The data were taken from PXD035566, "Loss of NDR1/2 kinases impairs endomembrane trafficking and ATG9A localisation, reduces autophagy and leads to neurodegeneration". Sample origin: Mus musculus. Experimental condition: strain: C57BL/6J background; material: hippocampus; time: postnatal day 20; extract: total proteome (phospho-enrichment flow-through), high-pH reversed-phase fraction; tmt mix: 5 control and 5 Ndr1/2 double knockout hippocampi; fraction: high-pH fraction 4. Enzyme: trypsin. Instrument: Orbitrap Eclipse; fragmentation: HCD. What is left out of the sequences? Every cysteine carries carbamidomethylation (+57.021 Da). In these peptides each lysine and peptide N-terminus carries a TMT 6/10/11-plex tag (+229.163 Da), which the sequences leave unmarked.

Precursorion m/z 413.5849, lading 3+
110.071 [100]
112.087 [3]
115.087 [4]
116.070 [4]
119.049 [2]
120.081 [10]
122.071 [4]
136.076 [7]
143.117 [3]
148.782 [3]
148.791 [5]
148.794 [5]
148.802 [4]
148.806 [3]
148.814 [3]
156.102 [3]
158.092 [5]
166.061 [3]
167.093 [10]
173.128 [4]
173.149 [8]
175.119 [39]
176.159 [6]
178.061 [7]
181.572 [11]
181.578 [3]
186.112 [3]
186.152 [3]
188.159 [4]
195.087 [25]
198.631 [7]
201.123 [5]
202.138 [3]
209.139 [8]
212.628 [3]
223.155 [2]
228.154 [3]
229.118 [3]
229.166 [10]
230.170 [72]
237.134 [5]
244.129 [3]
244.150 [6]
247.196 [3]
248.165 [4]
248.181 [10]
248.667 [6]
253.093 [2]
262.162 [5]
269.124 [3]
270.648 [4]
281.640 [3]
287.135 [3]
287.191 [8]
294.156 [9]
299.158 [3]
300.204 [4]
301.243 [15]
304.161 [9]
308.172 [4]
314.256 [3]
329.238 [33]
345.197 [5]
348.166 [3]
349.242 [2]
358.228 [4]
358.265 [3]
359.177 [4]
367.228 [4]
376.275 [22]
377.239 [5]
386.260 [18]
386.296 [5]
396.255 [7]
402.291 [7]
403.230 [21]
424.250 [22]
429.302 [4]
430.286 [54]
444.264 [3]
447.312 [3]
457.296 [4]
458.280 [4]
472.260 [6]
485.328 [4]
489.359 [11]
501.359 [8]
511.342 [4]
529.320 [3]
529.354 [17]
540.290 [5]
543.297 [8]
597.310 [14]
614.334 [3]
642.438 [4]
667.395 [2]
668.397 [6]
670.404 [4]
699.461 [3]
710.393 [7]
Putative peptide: VTVLGHVQ(deam)R - 0.99
PTMs: deamidation on Q8; Chemical formula: C52[13C]4H96N15[15N]O15; Monoisotopic mass: 1237.7346 Da; Bond coverage: 8 of 8; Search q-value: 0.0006; Observed mass: 1237.733 Da; Residues whose order the peaks leave open: none
Labelled peaks: y1+ at 175.119, y2+ at 304.161, y3+ at 403.230, y4+ at 540.290, y4++ at 270.648, y5+ at 597.310, y5++ at 299.158, y6+ at 710.393, b1+ at 329.238, b2+ at 430.286, b3+ at 529.354, b4+ at 642.438, b5+ at 699.461, y1-NH3+ at 158.092, y2-NH3+ at 287.135, b3-H2O+ at 511.342, a1+ at 301.243, a2+ at 402.291, a3+ at 501.359, internal GH-CO at 167.093, internal TV-CO at 173.128, internal GH at 195.087, internal TV at 201.123, internal HV-CO at 209.139, internal VQ(deam) at 229.118, internal HV at 237.134, internal GHV at 294.156, internal LGH at 308.172, Imm-H at 110.071, Imm-R-NH3 at 112.087, whole tag at 230.170